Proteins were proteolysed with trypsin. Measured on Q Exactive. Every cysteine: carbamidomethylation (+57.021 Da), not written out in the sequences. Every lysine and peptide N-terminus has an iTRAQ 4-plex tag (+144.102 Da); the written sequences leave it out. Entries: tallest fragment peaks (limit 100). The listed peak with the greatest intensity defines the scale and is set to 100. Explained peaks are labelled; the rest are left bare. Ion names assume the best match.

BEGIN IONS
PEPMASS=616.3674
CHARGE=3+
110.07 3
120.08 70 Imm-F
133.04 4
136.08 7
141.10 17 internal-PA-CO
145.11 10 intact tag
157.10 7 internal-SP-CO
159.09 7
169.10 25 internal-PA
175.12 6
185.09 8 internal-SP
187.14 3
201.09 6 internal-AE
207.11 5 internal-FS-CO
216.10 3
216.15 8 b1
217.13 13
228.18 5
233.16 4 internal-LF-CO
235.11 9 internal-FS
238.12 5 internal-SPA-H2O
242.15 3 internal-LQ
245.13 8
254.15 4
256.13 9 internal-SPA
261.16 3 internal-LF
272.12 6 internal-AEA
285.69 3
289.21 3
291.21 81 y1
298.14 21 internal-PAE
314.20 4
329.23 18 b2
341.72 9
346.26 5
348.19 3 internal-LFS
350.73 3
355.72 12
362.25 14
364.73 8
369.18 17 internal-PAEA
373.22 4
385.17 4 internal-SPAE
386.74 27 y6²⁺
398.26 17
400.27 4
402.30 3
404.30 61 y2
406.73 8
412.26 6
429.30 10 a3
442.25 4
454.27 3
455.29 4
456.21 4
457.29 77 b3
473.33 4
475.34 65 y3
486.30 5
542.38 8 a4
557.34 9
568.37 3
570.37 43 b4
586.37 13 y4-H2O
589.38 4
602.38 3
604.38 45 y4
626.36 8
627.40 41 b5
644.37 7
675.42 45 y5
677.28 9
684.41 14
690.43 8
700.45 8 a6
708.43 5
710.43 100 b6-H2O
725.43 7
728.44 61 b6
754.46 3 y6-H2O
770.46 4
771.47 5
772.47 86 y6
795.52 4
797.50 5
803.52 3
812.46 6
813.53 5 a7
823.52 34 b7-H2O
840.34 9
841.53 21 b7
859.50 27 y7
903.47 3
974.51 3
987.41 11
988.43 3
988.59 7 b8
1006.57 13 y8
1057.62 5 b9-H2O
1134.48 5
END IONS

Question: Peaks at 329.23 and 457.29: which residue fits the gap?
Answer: For a gap of 128.06, the match is glutamine (Q), with residue mass 128.06.

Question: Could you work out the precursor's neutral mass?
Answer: It is 1846.080 Da, since (m/z − 1.00728) × 3 gives that value.

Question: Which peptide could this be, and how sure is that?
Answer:
* ALQLGTLFSPAEALK	0.99

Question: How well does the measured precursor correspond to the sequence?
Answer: The deviation from the calculated m/z of 616.3675 is -0.2 ppm.

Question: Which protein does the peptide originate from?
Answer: Enoyl-CoA delta isomerase 1, mitochondrial (Eci1, P42125), residues 192 to 206.

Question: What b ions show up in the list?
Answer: b1, b2, b3, b4, b5, b6, b7 and b8.

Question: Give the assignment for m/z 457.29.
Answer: m/z: 457.29 | Ion: b3 | Description: the first 3 residues (ALQ), charge 1+